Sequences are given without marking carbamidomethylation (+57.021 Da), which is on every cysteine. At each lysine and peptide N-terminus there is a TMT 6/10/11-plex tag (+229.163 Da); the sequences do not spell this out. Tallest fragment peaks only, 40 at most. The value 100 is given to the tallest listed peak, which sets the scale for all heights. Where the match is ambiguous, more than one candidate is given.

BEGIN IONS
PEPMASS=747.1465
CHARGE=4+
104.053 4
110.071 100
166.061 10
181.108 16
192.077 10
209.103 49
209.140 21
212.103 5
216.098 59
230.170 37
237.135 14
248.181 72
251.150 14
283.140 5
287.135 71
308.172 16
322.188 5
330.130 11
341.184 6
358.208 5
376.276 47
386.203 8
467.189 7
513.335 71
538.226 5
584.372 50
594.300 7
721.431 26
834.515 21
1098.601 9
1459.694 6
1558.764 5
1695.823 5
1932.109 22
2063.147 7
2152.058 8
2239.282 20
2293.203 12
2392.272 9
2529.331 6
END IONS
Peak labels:
- Imm-M, 104.053
- Imm-H, 110.071
- whole tag, 230.170
- PNA internal, 283.140
- VAH internal, 308.172
- LHA internal, 322.188
- VDD internal, 330.130
- y1, 376.276
- NALS internal, 386.203
- HVDD internal, 467.189
- y2, 513.335
- y3, 584.372
- y4, 721.431
- y5, 834.515
- b19, 2152.058
Sequence: TNAVAHVDDMPNALSALSDLHAHK
Confidence: about even
Precursor neutral mass: 2984.557 Da

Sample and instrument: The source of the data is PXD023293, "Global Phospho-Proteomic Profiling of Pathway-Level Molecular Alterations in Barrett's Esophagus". The origin of the sample is Homo sapiens. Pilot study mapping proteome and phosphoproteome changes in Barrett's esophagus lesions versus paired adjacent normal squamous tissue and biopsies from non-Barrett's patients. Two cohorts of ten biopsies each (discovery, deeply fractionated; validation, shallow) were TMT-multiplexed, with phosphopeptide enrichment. Sample conditions: material: esophageal biopsy; multiplexed: Barrett's esophagus, paired adjacent normal and non-Barrett's control biopsies. The enzyme used for digestion was trypsin. The experiment used Q Exactive HF-X as its mass spectrometer. These are deconvoluted peaks, so an ion of higher charge, the precursor included, can appear at its 1+ m/z.